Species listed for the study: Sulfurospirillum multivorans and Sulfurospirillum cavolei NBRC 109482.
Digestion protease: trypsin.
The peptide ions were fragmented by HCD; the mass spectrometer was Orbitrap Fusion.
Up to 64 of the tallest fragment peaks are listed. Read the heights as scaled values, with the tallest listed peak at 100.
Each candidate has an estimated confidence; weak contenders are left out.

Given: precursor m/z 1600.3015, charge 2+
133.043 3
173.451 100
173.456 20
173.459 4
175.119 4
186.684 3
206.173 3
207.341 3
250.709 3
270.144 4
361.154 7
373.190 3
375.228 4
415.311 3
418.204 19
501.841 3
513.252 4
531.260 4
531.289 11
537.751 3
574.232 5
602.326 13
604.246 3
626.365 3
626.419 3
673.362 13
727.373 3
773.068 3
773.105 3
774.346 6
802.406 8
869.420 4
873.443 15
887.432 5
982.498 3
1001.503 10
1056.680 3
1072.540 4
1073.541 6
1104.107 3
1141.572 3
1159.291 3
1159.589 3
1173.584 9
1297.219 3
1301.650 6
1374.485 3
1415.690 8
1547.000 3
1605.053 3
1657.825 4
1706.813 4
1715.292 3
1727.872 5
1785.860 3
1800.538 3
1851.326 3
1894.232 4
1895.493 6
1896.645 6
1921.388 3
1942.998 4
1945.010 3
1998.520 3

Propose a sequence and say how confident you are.
* SLC(cam)VAQDLLEETIAQLNQTAQAEAAINER (99%)

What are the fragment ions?
- C(cam) immonium, 133.043
- y1, 175.119
- b3, 361.154
- int LC(cam)V, 373.190
- y3, 418.204
- b5-H2O, 513.252
- b5, 531.260
- y4, 531.289
- y5, 602.326
- y6, 673.362
- b7, 774.346
- y7, 802.406
- b8-H2O, 869.420
- y8, 873.443
- b8, 887.432
- b9-H2O, 982.498
- y9, 1001.503
- y10, 1072.540
- y10 isotope, 1073.541
- y11, 1173.584
- y12, 1301.650
- y13, 1415.690
- y16, 1727.872

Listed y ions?
y1, y3, y4, y5, y6, y7, y8, y9, y10, y11, y12, y13 and y16.

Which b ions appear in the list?
b3, b5, b7 and b8.